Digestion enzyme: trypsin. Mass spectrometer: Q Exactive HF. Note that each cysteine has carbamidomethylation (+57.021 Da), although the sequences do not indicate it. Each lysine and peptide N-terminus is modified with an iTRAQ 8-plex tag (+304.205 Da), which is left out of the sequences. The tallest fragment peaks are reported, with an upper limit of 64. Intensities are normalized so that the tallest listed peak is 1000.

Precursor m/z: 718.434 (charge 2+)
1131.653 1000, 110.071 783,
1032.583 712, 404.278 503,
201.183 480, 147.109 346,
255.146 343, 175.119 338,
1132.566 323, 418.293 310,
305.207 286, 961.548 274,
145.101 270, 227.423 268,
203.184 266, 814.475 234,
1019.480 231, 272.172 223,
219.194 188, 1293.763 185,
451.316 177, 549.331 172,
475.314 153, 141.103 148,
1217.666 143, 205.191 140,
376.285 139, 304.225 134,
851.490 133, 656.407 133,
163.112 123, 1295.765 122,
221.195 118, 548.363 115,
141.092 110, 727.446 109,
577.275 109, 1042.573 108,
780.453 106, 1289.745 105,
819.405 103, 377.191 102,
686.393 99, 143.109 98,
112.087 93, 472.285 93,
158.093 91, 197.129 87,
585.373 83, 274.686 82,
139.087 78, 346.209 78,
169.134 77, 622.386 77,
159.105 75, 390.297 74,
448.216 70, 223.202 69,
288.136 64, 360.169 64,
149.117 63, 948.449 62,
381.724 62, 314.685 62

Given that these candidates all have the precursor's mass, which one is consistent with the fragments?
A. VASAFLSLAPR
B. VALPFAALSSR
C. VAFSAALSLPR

VAFSAALSLPR, choice C.

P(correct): 99%
Ions assigned:
y10: 1032.583
b1: 404.278
y2-NH3: 255.146
y1: 175.119
y9: 961.548
y8: 814.475
y2: 272.172
b2: 475.314
a1: 376.285
b6: 851.490
y6: 656.407
y7: 727.446
b5: 780.453
Imm-R-NH3: 112.087
y4: 472.285
y1-NH3: 158.093
y5: 585.373
b3: 622.386
Likely interfering peptide: IAEIEAEMAR, charge 2, m/z 718.89; its peaks: y5 577.275, y7 819.405, y8 948.449, y9 1019.480